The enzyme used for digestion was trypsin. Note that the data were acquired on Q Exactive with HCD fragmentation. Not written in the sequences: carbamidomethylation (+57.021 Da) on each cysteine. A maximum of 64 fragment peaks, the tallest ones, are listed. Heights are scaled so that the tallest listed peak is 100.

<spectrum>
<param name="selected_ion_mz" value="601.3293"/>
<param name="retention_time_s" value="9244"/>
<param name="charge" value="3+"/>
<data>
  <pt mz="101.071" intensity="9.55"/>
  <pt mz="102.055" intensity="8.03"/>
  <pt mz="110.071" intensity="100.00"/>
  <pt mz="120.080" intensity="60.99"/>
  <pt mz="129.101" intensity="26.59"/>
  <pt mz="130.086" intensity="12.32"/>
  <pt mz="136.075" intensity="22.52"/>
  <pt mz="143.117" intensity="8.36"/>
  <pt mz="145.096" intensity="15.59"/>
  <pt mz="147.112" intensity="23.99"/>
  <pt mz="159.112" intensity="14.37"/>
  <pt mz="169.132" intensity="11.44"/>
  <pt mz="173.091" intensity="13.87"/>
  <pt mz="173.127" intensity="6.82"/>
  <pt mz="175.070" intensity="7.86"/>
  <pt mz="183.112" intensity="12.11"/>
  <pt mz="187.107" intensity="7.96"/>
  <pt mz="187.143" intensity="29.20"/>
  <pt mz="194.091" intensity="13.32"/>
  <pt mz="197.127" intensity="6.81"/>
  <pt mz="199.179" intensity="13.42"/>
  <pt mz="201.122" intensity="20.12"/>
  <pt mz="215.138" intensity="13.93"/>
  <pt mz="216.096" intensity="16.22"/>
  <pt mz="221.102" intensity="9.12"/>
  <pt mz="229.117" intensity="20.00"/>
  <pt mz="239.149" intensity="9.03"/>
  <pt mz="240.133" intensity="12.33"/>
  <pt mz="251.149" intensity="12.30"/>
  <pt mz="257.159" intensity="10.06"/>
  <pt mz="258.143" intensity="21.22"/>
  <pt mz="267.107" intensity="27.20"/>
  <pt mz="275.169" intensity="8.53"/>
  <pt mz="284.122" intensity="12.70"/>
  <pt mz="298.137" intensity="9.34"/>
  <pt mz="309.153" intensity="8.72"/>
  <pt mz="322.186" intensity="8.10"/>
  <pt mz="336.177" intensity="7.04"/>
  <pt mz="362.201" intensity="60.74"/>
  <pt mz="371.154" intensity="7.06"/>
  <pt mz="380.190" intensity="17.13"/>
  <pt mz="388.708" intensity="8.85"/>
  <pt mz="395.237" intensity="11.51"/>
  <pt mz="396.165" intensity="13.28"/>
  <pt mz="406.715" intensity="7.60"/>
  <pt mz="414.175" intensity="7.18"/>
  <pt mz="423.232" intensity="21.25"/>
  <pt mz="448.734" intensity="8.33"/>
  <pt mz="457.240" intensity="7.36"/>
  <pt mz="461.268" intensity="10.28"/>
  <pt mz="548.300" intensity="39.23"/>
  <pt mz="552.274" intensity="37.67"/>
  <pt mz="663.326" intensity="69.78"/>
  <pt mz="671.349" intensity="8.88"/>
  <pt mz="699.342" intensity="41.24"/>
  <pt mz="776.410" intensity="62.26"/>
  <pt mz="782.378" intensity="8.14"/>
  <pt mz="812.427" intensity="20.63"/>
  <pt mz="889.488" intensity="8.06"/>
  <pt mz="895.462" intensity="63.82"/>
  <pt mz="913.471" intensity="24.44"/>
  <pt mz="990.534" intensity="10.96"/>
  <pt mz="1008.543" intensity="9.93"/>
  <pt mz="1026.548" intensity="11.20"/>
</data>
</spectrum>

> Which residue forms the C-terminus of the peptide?
K (lysine).

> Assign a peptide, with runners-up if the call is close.
TALHEFITILDSVSQK [99%]

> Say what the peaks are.
110.071 = imm. H, 663.326 = y6, 895.462 = b8-18, 776.410 = y7, 120.080 = imm. F, 362.201 = y3, 699.342 = b6, 548.300 = y5, 552.274 = b5, 187.143 = internal-IT-28, 267.107 = internal-HE, 129.101 = y1-18, 913.471 = b8, 147.112 = y1, 423.232 = b4, 258.143 = y2-17, 812.427 = b7, 201.122 = internal-LD-28, 229.117 = internal-LD, 380.190 = internal-LHE, 216.096 = internal-SQ, 145.096 = a2, 159.112 = internal-SV-28, 215.138 = internal-IT, 173.091 = b2, 396.165 = internal-HEF-18, 130.086 = y1-17, 251.149 = internal-LH, 395.237 = a4, 1026.548 = b9, 990.534 = y9, 461.268 = y4, 257.159 = y2-18, 1008.543 = b9-18, 101.071 = imm. Q, 671.349 = b12^2+, 388.708 = y7^2+, 275.169 = y2, 322.186 = internal-ALH, 889.488 = y8, 102.055 = imm. E, 187.107 = internal-SV, 406.715 = b7^2+, 457.240 = b8^2+, 414.175 = internal-HEF, 197.127 = internal-IT-18

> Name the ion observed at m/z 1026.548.
The m/z 1026.548 peak is b9, meaning the first 9 residues (TALHEFITI), charge 1+.

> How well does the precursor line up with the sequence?
The mass error is +2.2 ppm, as the calculated m/z is 601.3280.